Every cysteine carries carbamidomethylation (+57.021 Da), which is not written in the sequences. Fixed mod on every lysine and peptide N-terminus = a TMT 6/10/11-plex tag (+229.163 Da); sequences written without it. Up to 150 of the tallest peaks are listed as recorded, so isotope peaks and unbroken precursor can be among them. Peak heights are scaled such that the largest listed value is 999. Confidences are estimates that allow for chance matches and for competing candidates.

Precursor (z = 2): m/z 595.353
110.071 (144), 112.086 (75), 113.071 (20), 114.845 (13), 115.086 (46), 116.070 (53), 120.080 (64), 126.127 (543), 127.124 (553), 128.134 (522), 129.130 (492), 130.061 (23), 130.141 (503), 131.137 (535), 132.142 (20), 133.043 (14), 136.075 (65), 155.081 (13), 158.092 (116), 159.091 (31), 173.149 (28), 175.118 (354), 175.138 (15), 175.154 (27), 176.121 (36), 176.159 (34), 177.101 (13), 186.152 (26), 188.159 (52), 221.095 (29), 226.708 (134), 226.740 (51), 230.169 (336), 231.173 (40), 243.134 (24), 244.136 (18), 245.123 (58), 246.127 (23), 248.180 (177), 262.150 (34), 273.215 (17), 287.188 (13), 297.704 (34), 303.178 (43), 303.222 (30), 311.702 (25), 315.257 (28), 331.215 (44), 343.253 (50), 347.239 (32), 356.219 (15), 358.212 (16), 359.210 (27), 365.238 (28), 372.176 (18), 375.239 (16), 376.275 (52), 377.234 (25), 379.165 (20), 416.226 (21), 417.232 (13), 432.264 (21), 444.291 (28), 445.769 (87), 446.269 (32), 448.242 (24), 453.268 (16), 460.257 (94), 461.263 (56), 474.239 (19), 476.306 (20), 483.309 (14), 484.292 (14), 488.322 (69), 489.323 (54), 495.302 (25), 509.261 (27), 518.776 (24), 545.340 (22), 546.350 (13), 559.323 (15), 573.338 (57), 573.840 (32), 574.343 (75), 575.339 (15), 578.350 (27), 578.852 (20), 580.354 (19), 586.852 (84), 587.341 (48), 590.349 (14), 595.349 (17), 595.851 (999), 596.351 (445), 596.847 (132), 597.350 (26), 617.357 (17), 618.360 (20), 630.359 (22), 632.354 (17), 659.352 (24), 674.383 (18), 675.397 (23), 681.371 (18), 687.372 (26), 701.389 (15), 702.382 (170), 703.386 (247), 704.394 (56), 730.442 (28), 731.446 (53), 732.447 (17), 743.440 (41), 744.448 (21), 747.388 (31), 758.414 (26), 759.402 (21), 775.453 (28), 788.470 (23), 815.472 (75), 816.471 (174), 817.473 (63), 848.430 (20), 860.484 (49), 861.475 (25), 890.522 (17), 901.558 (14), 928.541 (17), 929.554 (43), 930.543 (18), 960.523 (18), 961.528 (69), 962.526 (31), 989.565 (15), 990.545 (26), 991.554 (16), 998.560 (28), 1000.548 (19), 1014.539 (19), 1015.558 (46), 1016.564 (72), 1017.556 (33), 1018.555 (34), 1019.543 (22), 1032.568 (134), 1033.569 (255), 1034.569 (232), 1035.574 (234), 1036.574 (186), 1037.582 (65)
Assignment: TEIELLSR (0.99)
Mods: only the fixed ones
Formula: C49[13C]4H93N12[15N]O17
Matched intensity: 44%
Bond coverage: 7 of 7
Measured neutral mass: 1188.691 Da
Order taken from the database: none
What each peak is: {"175.118": "y1", "262.150": "y2", "375.239": "y3", "488.322": "y4", "617.357": "y5", "730.442": "y6", "331.215": "b1", "460.257": "b2", "573.338": "b3", "702.382": "b4", "815.472": "b5", "928.541": "b6", "1015.558": "b7", "158.092": "y1-NH3", "244.136": "y2-H2O", "245.123": "y2-NH3", "358.212": "y3-NH3", "303.222": "a1", "432.264": "a2", "545.340": "a3", "674.383": "a4", "595.349": "p++", "356.219": "int IEL", "372.176": "int EIE", "112.086": "R-NH3 immonium", "230.169": "intact tag", "126.127": "reporter", "127.124": "reporter", "128.134": "reporter", "129.130": "reporter", "130.141": "reporter", "131.137": "reporter", "132.142": "reporter iso1", "176.121": "y1 iso1", "231.173": "intact tag iso1", "246.127": "y2-NH3 iso1", "461.263": "b2 iso1", "546.350": "a3 iso1"}

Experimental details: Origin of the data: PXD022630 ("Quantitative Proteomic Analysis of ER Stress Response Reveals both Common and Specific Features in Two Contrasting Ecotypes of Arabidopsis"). The biological material was derived from Arabidopsis thaliana. The sample: material: whole seedlings. Protease: trypsin. Instrument: Q Exactive, HCD.